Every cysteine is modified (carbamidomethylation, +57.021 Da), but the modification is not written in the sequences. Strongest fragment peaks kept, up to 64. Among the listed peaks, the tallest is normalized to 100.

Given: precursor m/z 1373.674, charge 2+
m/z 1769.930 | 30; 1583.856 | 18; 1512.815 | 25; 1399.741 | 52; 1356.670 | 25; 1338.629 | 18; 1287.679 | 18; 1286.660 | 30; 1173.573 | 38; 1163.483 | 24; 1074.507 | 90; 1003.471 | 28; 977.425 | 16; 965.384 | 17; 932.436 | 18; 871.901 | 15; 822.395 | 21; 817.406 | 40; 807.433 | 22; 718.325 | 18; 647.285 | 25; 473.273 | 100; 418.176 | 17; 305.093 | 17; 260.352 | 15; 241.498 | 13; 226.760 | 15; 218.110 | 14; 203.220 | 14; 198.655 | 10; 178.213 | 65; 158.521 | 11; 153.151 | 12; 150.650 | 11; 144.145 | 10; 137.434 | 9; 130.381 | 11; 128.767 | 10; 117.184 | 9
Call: (ac)-N(deam)M(ox)ITGAAQMDAAILLVAADSGAEPQTK
Probability correct: 99%
Calculated mass: 2745.3201 Da
Explained intensity: 56%
Order not fixed by the main ion series: N1-M9, D10-A11, S20-E23, P24-K27
Peak annotations: y4 473.273 | y8 817.406 | y9 932.436 | y10 1003.471 | y11 1074.507 | y12 1173.573 | y13 1286.660 | y14 1399.741 | y15 1512.815 | y16 1583.856 | y18 1769.930 | b9 977.425 | b11 1163.483 | y13 isotope 1287.679

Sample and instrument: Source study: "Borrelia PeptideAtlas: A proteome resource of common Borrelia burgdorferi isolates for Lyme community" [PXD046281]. This one is from Borreliella burgdorferi. The sample: run type: fraction series; strain: B31-5A4; extract: total proteome, high pH reversed-phase fractionation; fraction: fraction 3.